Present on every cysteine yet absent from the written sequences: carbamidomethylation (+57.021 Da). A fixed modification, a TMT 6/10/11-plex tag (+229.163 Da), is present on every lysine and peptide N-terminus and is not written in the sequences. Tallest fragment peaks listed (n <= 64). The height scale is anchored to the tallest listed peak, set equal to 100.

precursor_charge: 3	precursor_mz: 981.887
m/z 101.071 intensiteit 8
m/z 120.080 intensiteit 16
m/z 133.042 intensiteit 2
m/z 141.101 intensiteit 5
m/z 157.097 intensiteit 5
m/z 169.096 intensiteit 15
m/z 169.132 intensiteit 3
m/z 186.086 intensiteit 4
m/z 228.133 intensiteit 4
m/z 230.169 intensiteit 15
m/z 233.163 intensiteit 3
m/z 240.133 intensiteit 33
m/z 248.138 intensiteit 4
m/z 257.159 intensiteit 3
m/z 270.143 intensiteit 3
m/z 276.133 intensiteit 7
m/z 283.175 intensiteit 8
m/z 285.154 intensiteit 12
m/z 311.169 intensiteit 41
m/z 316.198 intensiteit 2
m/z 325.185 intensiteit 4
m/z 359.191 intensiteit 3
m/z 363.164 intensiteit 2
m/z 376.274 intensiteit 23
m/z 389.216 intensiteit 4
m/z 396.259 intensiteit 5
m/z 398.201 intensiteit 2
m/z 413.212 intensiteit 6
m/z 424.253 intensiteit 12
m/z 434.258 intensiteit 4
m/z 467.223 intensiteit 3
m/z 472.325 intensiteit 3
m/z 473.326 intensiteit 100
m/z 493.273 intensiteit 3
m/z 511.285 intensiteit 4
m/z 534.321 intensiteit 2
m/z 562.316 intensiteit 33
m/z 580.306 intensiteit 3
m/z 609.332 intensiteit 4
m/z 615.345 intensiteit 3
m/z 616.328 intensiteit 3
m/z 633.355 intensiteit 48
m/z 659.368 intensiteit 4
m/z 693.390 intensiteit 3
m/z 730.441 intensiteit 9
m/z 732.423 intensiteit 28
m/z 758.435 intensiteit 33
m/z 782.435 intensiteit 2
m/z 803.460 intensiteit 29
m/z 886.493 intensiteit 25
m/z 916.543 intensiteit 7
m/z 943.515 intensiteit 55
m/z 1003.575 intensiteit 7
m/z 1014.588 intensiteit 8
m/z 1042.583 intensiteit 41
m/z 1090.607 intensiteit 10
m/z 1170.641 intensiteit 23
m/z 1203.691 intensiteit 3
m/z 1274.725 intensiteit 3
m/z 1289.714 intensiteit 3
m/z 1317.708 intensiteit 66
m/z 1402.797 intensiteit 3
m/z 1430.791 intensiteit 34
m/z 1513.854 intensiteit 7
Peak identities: y1 +K = 376.27, y2 +P = 473.33, y3 +C = 633.36, y4 +V = 732.42, y5 +A = 803.46, y6 +L = 916.54, y7 +S = 1003.58, y8 +S = 1090.61, y9 +I = 1203.69, y10 +A = 1274.73, y13 +PAA = 1513.85, b2 +GF = 434.26, b3 +Q = 562.32, b4 +P = 659.37, b5 +V = 758.44, b6 +Q = 886.49, b7 +G = 943.52, b8 +V = 1042.58, b9 +Q = 1170.64, b10 +F = 1317.71, b11 +I = 1430.79, y3-18 = 615.35, y3-17 = 616.33, a3 = 534.32, a5 = 730.44, a8 = 1014.59, a10 = 1289.71, a11 = 1402.80, PA-28 internal = 141.10, GV internal = 157.10, PA internal = 169.10, QG internal = 186.09, VQ internal = 228.13, PAA internal = 240.13, FQ-28 internal = 248.14, FQ internal = 276.13, VQG internal = 285.15, PAAA internal = 311.17, QPV internal = 325.19, AISS internal = 359.19, QFI internal = 389.22, QGVQ internal = 413.21, PAAAI internal = 424.25, PAAAIS internal = 511.29, PVQGVQ internal = 609.33, imm Q = 101.07, imm F = 120.08, imm C(cam) = 133.04, whole tag = 230.17
Putative peptide: GFQPVQGVQFIPAAAISSLAVCPK - 0.99
Modifications: only the fixed ones; Calculated mass: 2942.6458 Da; Share of listed intensity explained: 94%; Bonds covered: 20 of 23; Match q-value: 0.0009; Source protein: Lethal giant larvae homologue 2 domain-containing protein (NEMVEDRAFT_v1g85009, A7RKR7); Protein positions: 574-597; Organism: Nematostella vectensis; Residues whose order the peaks leave open: G1-F2, P12-A14

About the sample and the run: Derived from Nematostella vectensis. Conditions of this sample: material: decellularized mesoglea (extracellular matrix). Proteolysis: trypsin. The instrument was Q Exactive.